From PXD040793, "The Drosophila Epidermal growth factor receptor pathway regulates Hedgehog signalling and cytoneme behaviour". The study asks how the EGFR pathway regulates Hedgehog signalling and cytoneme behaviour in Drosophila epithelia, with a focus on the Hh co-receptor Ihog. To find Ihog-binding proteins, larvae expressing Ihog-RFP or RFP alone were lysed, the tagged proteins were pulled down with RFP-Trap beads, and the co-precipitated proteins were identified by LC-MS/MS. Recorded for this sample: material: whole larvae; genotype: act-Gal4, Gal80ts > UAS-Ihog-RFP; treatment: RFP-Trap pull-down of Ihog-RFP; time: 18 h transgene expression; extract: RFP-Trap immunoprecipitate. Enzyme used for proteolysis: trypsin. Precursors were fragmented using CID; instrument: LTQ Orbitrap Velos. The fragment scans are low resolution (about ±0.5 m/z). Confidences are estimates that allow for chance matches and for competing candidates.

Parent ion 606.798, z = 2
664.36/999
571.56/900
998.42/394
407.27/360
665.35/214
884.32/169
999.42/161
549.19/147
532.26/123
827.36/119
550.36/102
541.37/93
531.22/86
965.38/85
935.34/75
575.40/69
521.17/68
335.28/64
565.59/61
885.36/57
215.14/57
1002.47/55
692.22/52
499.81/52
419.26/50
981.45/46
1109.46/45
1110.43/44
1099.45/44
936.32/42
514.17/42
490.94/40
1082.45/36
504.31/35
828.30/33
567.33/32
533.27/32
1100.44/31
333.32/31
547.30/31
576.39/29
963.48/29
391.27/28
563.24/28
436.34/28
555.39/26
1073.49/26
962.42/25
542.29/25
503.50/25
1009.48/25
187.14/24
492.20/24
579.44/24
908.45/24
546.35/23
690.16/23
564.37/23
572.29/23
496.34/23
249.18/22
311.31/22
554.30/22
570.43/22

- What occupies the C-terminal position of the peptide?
  The residue is lysine (K).

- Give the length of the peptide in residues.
  Peptide length = 11 residues.

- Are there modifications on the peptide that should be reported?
  No, there is none to report.

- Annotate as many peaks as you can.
  y4 496.34; y5 567.33; y6 664.36; y7 827.36; y8 884.32; y9 998.42; y10 1099.45; b2 215.14; b5 549.19; b9 1009.48; y10-NH3 1082.45; y10-H2O++ 541.37; b5-H2O 531.22; b5-NH3 532.26; b5-NH3 13C 533.27; y6 13C 665.35; y7 13C 828.30; y8 13C 885.36; y9 13C 999.42; y10 13C 1100.44

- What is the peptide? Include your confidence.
  1. ITNGYPAYEGK 99%